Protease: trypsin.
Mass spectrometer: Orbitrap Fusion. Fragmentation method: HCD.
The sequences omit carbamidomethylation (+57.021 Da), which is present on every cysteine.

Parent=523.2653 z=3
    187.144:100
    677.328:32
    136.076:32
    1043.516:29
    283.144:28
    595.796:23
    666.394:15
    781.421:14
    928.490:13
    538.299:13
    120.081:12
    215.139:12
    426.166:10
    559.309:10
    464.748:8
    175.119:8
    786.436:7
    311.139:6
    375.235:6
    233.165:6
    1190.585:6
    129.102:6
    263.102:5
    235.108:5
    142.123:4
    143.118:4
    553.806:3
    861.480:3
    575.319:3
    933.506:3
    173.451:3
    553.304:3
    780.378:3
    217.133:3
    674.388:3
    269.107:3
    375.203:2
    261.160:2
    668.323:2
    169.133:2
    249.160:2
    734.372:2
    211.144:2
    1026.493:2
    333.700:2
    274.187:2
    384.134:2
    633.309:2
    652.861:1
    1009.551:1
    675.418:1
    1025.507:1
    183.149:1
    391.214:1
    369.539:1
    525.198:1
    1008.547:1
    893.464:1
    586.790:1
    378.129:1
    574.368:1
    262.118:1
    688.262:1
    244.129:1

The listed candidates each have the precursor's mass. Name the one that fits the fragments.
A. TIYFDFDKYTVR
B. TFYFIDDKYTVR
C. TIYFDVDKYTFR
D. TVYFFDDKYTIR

The answer is A. Totals of matched b and y ions: 15 for A, 9 for B, 8 for C and 1 for D.

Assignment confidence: confident, 99%
Fragment ions:
m/z 120.081: F immonium
m/z 136.076: Y immonium
m/z 175.119: y(1)+
m/z 187.144: a(2)+
m/z 215.139: b(2)+
m/z 235.108: int. FD-CO
m/z 244.129: int. DK
m/z 263.102: int. FD
m/z 274.187: y(2)+
m/z 283.144: int. YF-CO
m/z 311.139: int. YF
m/z 333.700: y(5)++
m/z 375.235: y(3)+
m/z 378.129: int. DFD
m/z 391.214: y(6)++
m/z 426.166: int. YFD
m/z 464.748: y(7)++
m/z 525.198: int. FDFD
m/z 538.299: y(4)+
m/z 586.790: y(9)-H2O++
m/z 595.796: y(9)++
m/z 666.394: y(5)+
m/z 668.323: y(10)-H2O++
m/z 677.328: y(10)++
m/z 781.421: y(6)+
m/z 928.490: y(7)+
m/z 1025.507: y(8)-H2O+
m/z 1026.493: y(8)-NH3+
m/z 1043.516: y(8)+
m/z 1190.585: y(9)+